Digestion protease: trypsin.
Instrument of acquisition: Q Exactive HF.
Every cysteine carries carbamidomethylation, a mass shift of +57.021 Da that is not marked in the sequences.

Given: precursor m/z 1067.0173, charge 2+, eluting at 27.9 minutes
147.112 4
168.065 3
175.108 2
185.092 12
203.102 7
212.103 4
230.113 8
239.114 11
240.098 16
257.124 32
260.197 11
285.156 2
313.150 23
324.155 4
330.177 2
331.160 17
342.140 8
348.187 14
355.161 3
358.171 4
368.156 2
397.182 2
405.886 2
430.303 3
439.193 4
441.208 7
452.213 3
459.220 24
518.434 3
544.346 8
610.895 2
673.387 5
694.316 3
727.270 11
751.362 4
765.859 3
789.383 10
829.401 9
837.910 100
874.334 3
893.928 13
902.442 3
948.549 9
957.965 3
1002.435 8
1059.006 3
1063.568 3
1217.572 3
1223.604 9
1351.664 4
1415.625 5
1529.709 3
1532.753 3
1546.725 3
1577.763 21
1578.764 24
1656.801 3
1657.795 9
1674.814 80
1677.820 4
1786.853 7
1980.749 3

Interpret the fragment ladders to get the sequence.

Precursor (2+) at m/z 1067.0173: neutral mass 2132.020 Da.

y series, C-terminal residue first, counted from water plus a proton (19.018):
y1 147.112: +128.094 = K
y2 260.197: +113.085 = L/I
y4 430.303: +170.106 = a gap that fits A + V, or G + L/I (order open)
y5 544.346: +114.043 = N
y6 673.387: +129.041 = E
y8 948.549: +275.162 = a gap that fits F + K (order open)
y9 1063.568: +115.019 = D
y10 1223.604: +160.036 = C(+57.02)
y11 1351.664: +128.060 = Q
y13 1577.763: +226.099 = a gap that fits E + P (order open)
y14 1674.814: +97.051 = P
Step from the last y ion to MH+: 458.21 = a gap (residues unknown)

Reading from the N-terminal end, the b series starts at a proton (1.007):
b2 203.102: +202.095 = a gap that fits A + M, or T + T (order open)
b3 331.160: +128.058 = Q
b4 459.220: +128.060 = Q

The steps fix [202.095]QQP[226.099]QCD[275.162]EN[170.106]LK, where a mass stands for residues that they leave open. L is written for L/I.

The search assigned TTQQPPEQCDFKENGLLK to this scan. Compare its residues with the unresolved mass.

202.095 Da is TT, whose residues add up to 202.095.
226.099 Da is PE, whose residues add up to 226.095.
275.162 Da is FK, whose residues add up to 275.163.
170.106 Da is GL, whose residues add up to 170.106.
Its calculated mass is 2132.021 Da, and the precursor gives 2132.020.

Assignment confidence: 99%
Matched peaks: 147.11 [y1] | 260.20 [y2] | 430.30 [y4] | 544.35 [y5] | 673.39 [y6] | 948.55 [y8] | 1063.57 [y9] | 1223.60 [y10] | 1351.66 [y11] | 1577.76 [y13] | 789.38 [y13(2+)] | 1674.81 [y14] | 837.91 [y14(2+)] | 203.10 [b2] | 331.16 [b3] | 459.22 [b4] | 1656.80 [y14-18] | 1657.80 [y14-17] | 829.40 [y14-17(2+)] | 185.09 [b2-18] | 313.15 [b3-18] | 441.21 [b4-18] | 175.11 [a2] | 212.10 [TQ-18 internal] | 230.11 [TQ internal] | 257.12 [QQ internal] | 285.16 [NGL internal] | 324.16 [PPE internal] | 355.16 [PEQ internal] | 358.17 [TQQ internal] | 452.21 [QPPE internal] | 727.27 [PPEQCD internal] | 1578.76 [y13 iso1]